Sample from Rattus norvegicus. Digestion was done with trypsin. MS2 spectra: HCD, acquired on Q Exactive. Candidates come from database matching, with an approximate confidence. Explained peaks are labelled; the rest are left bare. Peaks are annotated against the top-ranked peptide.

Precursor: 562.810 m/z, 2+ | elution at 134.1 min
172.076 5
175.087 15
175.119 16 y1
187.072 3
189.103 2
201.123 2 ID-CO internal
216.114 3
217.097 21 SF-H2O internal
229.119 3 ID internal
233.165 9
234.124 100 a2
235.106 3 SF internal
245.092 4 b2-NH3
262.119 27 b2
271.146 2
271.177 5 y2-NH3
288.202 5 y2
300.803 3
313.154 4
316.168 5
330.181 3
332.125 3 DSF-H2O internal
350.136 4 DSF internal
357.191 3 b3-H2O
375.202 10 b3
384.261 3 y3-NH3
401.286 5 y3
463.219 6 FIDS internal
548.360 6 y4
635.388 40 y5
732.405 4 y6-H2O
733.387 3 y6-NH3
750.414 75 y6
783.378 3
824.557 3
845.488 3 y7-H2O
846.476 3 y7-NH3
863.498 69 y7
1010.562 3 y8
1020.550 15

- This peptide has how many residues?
  A total of 9 residues.

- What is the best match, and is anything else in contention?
  NFIDSFLIR 0.99

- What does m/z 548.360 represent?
  m/z 548.360 is y4: the last 4 residues (FLIR), charge 1+.

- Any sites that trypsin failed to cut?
  No, none.